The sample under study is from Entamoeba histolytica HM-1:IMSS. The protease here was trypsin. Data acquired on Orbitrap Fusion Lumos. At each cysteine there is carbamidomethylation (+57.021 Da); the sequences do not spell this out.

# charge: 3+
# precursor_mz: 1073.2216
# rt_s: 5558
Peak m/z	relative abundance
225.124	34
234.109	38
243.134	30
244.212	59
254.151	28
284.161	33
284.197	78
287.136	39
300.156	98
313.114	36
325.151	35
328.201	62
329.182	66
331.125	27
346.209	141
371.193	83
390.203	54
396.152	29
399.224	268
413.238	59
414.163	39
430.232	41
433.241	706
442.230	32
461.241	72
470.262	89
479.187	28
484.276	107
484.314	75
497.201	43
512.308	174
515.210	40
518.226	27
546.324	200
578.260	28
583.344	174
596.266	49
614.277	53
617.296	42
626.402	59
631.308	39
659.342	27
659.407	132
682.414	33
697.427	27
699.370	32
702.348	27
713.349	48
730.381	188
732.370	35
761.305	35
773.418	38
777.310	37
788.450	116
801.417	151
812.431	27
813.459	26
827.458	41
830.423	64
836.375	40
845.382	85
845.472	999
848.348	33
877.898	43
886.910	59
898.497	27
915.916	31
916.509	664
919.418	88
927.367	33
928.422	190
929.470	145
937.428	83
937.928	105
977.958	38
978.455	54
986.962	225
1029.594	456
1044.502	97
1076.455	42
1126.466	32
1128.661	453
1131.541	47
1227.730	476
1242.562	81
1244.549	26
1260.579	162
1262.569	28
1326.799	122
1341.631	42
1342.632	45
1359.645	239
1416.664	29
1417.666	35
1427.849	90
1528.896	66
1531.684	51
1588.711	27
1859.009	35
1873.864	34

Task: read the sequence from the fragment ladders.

The precursor sits at m/z 1073.2216 with charge 3+, so the neutral mass is 3216.643 Da.

y series read C-terminus first; origin at water plus a proton (19.018):
y 346.209: +327.191 = residues not identified by this step
y 433.241: +87.032 = S
y 546.324: +113.083 = L/I
y 659.407: +113.083 = L/I
y 788.450: +129.043 = E
y 845.472: +57.022 = G
y 916.509: +71.037 = A
y 1029.594: +113.085 = L/I
y 1128.661: +99.067 = V
y 1227.730: +99.069 = V
y 1326.799: +99.069 = V
y 1427.849: +101.050 = T
y 1528.896: +101.047 = T
y 1859.009: +330.113 = residues not identified by this step
Subtracting the last y ion from MH+: 1358.64 = residues not identified by this step

For the b series, read from the N-terminus and start from a proton (1.007):
b 284.197: +283.190 = residues not identified by this step
b 399.224: +115.027 = D
b 512.308: +113.084 = L/I
b 583.344: +71.036 = A
b 730.381: +147.037 = M(+15.99)
b 801.417: +71.036 = A
b 929.470: +128.053 = Q
b 1044.502: +115.032 = D
b 1131.541: +87.039 = S
b 1260.579: +129.038 = E
b 1359.645: +99.066 = V
b 1416.664: +57.019 = G
b 1531.684: +115.020 = D
b 1588.711: +57.027 = G

Joining the ladders at b 1588.711 and y 1528.896: 101.05 = T

Result: [283.190]DLAM[Oxidation]AQDSEVGDGTTTVVVLAGELLS[327.191], incomplete where a mass is shown. L stands for leucine or isoleucine, which have the same mass.

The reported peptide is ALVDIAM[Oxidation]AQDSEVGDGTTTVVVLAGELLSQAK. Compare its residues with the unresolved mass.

283.190 Da is ALV, whose residues add up to 283.190.
327.191 Da is QAK, whose residues add up to 327.191.
The peptide's calculated mass is 3216.644 Da.

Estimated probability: 99%
Fragment matches: 346.209 = y3, 433.241 = y4, 546.324 = y5, 659.407 = y6, 788.450 = y7, 845.472 = y8, 916.509 = y9, 1029.594 = y10, 1128.661 = y11, 1227.730 = y12, 1326.799 = y13, 1427.849 = y14, 1528.896 = y15, 1859.009 = y19, 284.197 = b3, 399.224 = b4, 512.308 = b5, 583.344 = b6, 730.381 = b7, 801.417 = b8, 929.470 = b9, 1044.502 = b10, 1131.541 = b11, 1260.579 = b12, 1359.645 = b13, 1416.664 = b14, 1531.684 = b15, 1588.711 = b16, 329.182 = y3-NH3, 827.458 = y8-H2O, 898.497 = y9-H2O, 1242.562 = b12-H2O, 1341.631 = b13-H2O, 484.314 = a5, 773.418 = a8, 225.124 = internal EL-H2O, 243.134 = internal EL, 287.136 = internal SQA, 300.156 = internal DIA, 313.114 = internal QDS-H2O, 331.125 = internal QDS, 371.193 = internal LAGE, 413.238 = internal GELL, 1342.632 = b13-H2O iso1, 1417.666 = b14 iso1